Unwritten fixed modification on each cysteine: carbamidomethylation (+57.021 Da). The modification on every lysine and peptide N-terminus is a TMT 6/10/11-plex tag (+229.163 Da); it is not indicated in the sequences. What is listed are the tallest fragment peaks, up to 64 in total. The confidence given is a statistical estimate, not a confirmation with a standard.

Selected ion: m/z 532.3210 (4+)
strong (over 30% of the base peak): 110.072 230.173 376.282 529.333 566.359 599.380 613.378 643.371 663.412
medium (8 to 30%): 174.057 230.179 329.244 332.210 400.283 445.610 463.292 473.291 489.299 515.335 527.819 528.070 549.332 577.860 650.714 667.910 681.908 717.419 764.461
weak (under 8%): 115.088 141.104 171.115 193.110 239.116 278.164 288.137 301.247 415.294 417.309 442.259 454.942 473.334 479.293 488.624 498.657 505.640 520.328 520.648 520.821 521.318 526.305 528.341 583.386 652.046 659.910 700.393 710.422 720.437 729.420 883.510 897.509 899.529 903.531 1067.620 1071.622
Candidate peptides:
* VAQDGKPAHTPW[+3.9949]K, probability 0.90
Monoisotopic mass: 2125.2253 Da | Explained intensity: 73% | Protein: Bifunctional purine biosynthesis protein PurH (purH, B8FP05) | Location: 358-370
Labelled peaks:
ion	m/z
imm. H	110.072
cleaved tag	230.173
int HT	239.116
int PW[+3.9949]	288.137
a1	301.247
b1	329.244
y3++	332.210
y1	376.282
b2	400.283
int GK	415.294
y5-H2O++	442.259
b9+++	454.942
b10+++	488.624
b6-H2O++	520.328
b6-NH3++	520.821
b6-NH3++ isotope	521.318
y7-H2O++	526.305
p-H2O++++	527.819
p-NH3++++	528.070
b3	528.341
b6++	529.333
y2-NH3	549.332
y2	566.359
b7++	577.860
int GKPA	583.386
b8++	613.378
b4	643.371
y3	663.412
b9++	681.908
b5	700.393
y4	764.461
y5-H2O	883.510

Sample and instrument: The sample analysed here came from Desulfitobacterium hafniense DCB-2. Sample details: strain: DCB-2; material: cells; extract: OFF-Gel peptide fraction; fraction: 11. Proteolytic enzyme: trypsin. Peptides were fragmented with HCD and the spectra were recorded on Orbitrap Fusion Lumos.